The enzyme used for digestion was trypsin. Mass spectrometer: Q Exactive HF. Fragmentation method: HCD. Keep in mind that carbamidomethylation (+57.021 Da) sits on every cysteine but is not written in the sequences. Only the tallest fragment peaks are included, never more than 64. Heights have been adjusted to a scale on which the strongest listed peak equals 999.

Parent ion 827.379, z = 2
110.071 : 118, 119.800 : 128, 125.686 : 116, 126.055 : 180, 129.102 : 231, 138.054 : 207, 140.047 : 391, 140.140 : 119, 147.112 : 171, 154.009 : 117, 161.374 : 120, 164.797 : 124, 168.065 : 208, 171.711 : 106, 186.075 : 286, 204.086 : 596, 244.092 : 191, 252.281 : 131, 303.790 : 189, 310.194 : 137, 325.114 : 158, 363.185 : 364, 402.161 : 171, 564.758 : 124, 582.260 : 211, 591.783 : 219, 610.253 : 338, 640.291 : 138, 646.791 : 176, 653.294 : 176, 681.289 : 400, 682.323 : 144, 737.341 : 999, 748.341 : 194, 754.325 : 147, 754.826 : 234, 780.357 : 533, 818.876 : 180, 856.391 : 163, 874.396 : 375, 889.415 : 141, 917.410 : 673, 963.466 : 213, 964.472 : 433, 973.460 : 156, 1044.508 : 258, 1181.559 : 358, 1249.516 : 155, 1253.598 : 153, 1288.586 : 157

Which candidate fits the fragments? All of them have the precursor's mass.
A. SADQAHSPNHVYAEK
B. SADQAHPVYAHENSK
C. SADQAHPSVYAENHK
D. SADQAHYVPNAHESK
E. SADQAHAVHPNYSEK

E

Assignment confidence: 0.99
Fragment assignments: 110.07 is imm. H | 129.10 is y1-H2O | 147.11 is y1 | 244.09 is DQ internal | 363.19 is y3 | 402.16 is b4 | 564.76 is b11^2 | 582.26 is a6 | 610.25 is b6 | 640.29 is y5 | 653.29 is a7 | 681.29 is b7 | 682.32 is y12-NH3^2 | 737.34 is y6 | 748.34 is y13^2 | 754.33 is b14^2 | 754.83 is b14^2 M+1 | 780.36 is b8 | 856.39 is y7-H2O | 874.40 is y7 | 889.42 is a9 | 917.41 is b9 | 973.46 is y8 | 1044.51 is y9 | 1181.56 is y10